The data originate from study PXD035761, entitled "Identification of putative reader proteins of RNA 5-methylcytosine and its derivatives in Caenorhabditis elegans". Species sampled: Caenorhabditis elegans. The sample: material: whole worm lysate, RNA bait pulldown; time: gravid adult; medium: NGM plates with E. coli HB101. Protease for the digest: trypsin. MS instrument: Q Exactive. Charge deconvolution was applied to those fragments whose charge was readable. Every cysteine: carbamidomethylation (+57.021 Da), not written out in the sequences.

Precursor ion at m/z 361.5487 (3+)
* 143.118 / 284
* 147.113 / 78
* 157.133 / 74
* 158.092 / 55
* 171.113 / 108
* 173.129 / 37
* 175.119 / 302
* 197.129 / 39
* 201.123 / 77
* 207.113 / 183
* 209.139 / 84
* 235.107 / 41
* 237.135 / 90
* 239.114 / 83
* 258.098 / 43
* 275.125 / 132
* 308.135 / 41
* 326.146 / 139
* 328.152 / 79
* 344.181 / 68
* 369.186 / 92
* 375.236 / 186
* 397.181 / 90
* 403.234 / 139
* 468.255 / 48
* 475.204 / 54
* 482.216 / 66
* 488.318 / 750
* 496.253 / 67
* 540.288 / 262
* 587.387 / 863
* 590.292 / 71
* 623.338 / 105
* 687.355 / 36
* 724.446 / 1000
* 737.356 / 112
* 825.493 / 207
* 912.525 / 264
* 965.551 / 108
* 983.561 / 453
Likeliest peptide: VASTHVLSLR
Reliability: high, 99%
Mods: none
Chemical formula: C47H83N15O14
Precursor error: -0.1 ppm
Intensity explained: 76%
Cleavages seen: 8 of 9
Protein match: Vitellogenin-6 (vit-6, P18948)
Taxon: Caenorhabditis elegans
Labelled peaks:
m/z 143.118: a2
m/z 158.092: y1-NH3
m/z 171.113: b2
m/z 173.129: internal-LS-CO
m/z 175.119: y1
m/z 201.123: internal-LS
m/z 209.139: internal-HV-CO
m/z 237.135: internal-HV
m/z 239.114: internal-TH
m/z 308.135: internal-STH-H2O
m/z 326.146: internal-STH
m/z 375.236: y3
m/z 397.181: internal-ASTH
m/z 468.255: a5
m/z 488.318: y4
m/z 496.253: b5
m/z 587.387: y5
m/z 724.446: y6
m/z 825.493: y7
m/z 912.525: y8
m/z 965.551: y9-H2O
m/z 983.561: y9